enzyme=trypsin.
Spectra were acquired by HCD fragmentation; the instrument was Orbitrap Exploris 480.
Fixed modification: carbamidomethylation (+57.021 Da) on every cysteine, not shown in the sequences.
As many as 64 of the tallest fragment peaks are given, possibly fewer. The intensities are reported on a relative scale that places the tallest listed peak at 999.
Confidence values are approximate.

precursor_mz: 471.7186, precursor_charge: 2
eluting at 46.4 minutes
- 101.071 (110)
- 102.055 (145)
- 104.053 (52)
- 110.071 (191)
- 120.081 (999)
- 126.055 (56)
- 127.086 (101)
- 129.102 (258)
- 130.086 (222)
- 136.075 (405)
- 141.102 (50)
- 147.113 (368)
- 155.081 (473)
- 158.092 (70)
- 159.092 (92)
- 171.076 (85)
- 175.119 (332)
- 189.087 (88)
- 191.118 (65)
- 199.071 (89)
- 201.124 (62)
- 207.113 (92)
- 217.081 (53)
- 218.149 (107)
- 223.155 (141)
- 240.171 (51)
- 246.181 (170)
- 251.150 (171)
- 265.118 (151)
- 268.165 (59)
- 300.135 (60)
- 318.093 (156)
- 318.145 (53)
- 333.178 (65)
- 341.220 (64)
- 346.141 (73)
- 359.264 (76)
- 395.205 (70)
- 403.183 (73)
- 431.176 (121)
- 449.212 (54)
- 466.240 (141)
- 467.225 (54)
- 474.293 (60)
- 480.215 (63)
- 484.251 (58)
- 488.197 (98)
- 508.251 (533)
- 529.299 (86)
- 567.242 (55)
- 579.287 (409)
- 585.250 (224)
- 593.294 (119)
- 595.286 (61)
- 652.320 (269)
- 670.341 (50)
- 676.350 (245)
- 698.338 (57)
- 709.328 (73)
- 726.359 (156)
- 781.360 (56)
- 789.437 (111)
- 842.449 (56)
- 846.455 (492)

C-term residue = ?
R = arginine.

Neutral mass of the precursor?
With 1.00728 as the proton mass, (m/z − 1.00728) × 2 = 941.423 Da.

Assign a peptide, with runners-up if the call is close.
ESFAGFER
How sure: very strong

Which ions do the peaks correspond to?
120.081 = Imm-F | 508.251 = y4 | 579.287 = y5 | 175.119 = y1 | 726.359 = y6 | 102.055 = a1 | 199.071 = b2-H2O | 189.087 = a2 | 346.141 = b3-H2O | 709.328 = y6-NH3 | 158.092 = y1-NH3 | 217.081 = b2
Likely interfering peptide: YEWAGYR/2 at m/z 472.72, with 395.205 = y3 | 466.240 = y4 | 652.320 = y5 | 781.360 = y6